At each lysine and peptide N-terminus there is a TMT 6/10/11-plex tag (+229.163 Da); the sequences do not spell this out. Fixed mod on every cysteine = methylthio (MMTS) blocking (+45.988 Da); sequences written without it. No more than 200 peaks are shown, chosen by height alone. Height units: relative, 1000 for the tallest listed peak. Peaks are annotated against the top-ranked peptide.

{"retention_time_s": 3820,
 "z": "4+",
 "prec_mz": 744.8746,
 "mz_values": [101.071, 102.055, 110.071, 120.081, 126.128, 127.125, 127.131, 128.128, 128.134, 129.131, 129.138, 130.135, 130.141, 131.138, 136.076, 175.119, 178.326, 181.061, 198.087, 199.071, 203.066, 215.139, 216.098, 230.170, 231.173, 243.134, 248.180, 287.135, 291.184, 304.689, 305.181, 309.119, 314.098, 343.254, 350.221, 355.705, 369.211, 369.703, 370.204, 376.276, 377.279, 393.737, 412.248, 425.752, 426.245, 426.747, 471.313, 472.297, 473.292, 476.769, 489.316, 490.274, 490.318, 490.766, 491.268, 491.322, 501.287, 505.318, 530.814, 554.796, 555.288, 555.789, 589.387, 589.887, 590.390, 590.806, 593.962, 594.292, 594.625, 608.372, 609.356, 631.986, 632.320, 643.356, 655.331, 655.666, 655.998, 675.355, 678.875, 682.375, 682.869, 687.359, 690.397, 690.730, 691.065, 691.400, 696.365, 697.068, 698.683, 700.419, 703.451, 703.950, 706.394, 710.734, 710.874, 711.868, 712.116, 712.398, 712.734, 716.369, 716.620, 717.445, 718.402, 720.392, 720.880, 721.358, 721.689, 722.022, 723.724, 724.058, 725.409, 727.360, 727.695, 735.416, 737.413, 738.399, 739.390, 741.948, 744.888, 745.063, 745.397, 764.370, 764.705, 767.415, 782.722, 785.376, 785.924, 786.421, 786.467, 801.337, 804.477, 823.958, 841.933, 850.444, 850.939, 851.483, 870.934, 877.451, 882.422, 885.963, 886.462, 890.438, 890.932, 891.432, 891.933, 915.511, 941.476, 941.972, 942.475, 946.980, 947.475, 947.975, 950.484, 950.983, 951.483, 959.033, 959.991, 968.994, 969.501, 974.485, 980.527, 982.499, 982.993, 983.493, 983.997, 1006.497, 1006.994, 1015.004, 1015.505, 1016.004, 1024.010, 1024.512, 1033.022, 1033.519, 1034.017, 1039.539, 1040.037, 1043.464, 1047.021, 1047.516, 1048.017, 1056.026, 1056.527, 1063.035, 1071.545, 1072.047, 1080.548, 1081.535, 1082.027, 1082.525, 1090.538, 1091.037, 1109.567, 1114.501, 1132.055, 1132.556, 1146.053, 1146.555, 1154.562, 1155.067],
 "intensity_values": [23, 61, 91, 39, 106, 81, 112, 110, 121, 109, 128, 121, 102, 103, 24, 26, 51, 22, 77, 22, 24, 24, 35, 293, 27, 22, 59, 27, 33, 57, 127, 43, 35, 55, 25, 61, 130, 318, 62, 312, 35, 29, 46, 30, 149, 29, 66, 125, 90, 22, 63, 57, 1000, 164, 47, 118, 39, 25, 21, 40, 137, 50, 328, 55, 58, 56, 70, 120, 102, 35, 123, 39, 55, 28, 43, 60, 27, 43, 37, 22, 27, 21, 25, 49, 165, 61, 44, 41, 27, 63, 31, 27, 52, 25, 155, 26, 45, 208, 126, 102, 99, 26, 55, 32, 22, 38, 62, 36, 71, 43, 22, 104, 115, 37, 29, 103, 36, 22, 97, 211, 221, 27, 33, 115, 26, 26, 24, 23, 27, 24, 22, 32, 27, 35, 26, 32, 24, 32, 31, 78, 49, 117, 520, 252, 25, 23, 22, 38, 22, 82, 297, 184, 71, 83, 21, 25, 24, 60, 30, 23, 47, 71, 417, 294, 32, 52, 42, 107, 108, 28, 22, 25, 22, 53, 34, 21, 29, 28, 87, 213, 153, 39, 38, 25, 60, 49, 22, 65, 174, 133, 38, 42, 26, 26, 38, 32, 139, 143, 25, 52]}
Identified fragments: {"376.276": "y1", "490.318": "y2", "589.387": "y3", "717.445": "y4", "343.254": "b1", "471.313": "b2", "608.372": "b3", "304.689": "b3²⁺", "737.413": "b4", "369.211": "b4²⁺", "425.752": "b5²⁺", "490.274": "b6²⁺", "554.796": "b7²⁺", "890.438": "b13²⁺", "593.962": "b13³⁺", "946.980": "b14²⁺", "982.499": "b15²⁺", "655.331": "b15³⁺", "1047.021": "b16²⁺", "473.292": "y2-NH3", "700.419": "y4-NH3", "786.467": "y5-H3PO4", "393.737": "y5-H3PO4²⁺", "915.511": "y6-H3PO4", "643.356": "y10-H3PO4²⁺", "785.924": "y12-H3PO4²⁺", "850.444": "y13-H3PO4²⁺", "885.963": "y14-H3PO4²⁺", "950.484": "y15-H3PO4²⁺", "1015.004": "y16-H3PO4²⁺", "1071.545": "y17-H3PO4²⁺", "1081.535": "b17-H3PO4²⁺", "101.071": "Q immonium", "102.055": "E immonium", "110.071": "H immonium", "230.170": "cleaved tag", "126.128": "reporter", "127.125": "reporter", "127.131": "reporter", "128.128": "reporter", "128.134": "reporter", "129.131": "reporter", "129.138": "reporter", "130.135": "reporter", "130.141": "reporter", "131.138": "reporter", "231.173": "cleaved tag 13C", "377.279": "y1 13C", "491.322": "y2 13C", "590.390": "y3 13C", "594.292": "b13³⁺ 13C", "594.625": "b13³⁺ 13C2", "655.666": "b15³⁺ 13C", "655.998": "b15³⁺ 13C2", "786.421": "y12-H3PO4²⁺ 13C", "850.939": "y13-H3PO4²⁺ 13C", "886.462": "y14-H3PO4²⁺ 13C", "950.983": "y15-H3PO4²⁺ 13C", "951.483": "y15-H3PO4²⁺ 13C2", "1015.505": "y16-H3PO4²⁺ 13C", "1016.004": "y16-H3PO4²⁺ 13C2", "1047.516": "b16²⁺ 13C", "1048.017": "b16²⁺ 13C2", "1072.047": "y17-H3PO4²⁺ 13C"}
Putative peptide: IQHELEEAEERADIAES[+79.9663]QVNK (50%); LQHELEEAEERADIAES[+79.9663]QVNK (50%)
I/L variants: identical fragment masses.

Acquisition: Species: Mus musculus. Sample conditions: strain: C57BL/6J; material: quadriceps muscle; extract: TiO2 phosphopeptide enrichment (acetyl-lysine flow-through); sex: male; mixed groups: young, aged, aged + Corylin, pooled reference. enzyme=trypsin. The measurements were made on Orbitrap Fusion Lumos.